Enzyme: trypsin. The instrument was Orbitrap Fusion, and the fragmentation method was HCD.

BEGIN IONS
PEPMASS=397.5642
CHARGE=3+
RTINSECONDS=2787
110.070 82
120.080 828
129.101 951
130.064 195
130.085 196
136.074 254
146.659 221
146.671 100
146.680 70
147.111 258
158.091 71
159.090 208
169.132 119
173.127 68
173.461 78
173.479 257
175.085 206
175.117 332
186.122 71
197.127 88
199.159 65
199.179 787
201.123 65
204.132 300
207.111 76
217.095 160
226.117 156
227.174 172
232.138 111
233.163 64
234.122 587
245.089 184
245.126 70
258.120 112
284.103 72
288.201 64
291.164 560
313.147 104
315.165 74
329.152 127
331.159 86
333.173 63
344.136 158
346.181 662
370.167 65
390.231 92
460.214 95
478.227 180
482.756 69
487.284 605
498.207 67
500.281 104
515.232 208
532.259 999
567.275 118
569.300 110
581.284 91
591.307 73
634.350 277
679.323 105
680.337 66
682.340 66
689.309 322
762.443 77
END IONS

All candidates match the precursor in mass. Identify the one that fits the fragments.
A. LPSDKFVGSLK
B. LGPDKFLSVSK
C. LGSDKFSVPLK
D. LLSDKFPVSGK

Answer: D
The b and y ions that match come to 1 for A, 1 for B, 1 for C and 9 for D.

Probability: 99%
Peak assignments: {"y1": 147.111, "y2": 204.132, "y3": 291.164, "y4": 390.231, "y5": 487.284, "y6": 634.350, "y7": 762.443, "y9++": 482.756, "b2": 227.174, "y1-H2O": 129.101, "y1-NH3": 130.085, "y2-H2O": 186.122, "a2": 199.179, "SDK-H2O internal": 313.147, "SDK internal": 331.159, "SDKF internal": 478.227, "F immonium": 120.080}